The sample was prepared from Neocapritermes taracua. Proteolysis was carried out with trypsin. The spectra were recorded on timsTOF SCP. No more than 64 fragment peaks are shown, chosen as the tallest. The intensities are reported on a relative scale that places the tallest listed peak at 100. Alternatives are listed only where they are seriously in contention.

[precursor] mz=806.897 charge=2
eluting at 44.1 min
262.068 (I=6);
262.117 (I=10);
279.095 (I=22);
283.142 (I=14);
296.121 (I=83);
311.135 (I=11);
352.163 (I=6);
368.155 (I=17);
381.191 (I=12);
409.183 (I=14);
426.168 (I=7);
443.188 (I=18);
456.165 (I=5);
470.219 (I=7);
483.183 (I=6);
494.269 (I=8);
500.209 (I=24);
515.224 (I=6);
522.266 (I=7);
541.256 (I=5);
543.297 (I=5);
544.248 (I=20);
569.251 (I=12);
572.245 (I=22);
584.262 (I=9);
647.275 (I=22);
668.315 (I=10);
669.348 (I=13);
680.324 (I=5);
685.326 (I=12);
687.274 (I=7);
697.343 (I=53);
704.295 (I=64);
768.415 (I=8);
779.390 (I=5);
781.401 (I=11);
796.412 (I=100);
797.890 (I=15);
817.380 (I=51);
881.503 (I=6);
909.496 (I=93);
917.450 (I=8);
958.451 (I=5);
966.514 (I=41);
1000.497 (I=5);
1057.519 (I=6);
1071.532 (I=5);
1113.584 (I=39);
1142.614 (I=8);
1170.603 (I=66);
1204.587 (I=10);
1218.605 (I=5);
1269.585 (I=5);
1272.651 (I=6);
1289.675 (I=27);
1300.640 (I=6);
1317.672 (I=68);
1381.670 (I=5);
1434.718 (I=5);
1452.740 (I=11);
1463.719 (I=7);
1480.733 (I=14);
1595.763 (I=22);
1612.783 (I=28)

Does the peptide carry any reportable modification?
Modifications to report: none.

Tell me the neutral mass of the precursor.
The value is 1611.779 Da, the product of (m/z − 1.00728) and 2.

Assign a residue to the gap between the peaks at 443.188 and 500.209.
The gap is 57.021, which matches glycine (G), residue mass 57.021.

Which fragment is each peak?
296.121 = y2, 443.188 = y3, 500.209 = y4, 647.275 = y5, 704.295 = y6, 817.380 = y7, 470.219 = b4, 584.262 = b5, 697.343 = b6, 796.412 = b7, 909.496 = b8, 966.514 = b9, 1113.584 = b10, 1170.603 = b11, 1317.672 = b12, 1480.733 = b13, 279.095 = y2-NH3, 483.183 = y4-NH3, 687.274 = y6-NH3, 680.324 = b6-NH3, 779.390 = b7-NH3, 1300.640 = b12-NH3, 669.348 = a6, 768.415 = a7, 881.503 = a8, 1142.614 = a11, 1289.675 = a12, 1452.740 = a13, 797.890 = prec-H2O(2+), 1612.783 = prec, 262.117 = internal GFG, 283.142 = internal FY-CO, 311.135 = internal FY, 352.163 = internal FGF, 368.155 = internal GFY, 409.183 = internal GFGF, 456.165 = internal PDEN, 515.224 = internal FGFY, 569.251 = internal PDENI, 668.315 = internal PDENIV

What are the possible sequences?
KPDENIVLGFGFYN
Estimated confidence: high

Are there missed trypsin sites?
Zero.

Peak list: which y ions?
y2, y3, y4, y5, y6 and y7.

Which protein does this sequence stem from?
Laccase BP76 (A0A0S3AND7), residues 427 to 440.

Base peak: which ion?
What appears at m/z 796.412 is b7, namely the first 7 residues (KPDENIV), charge 1+.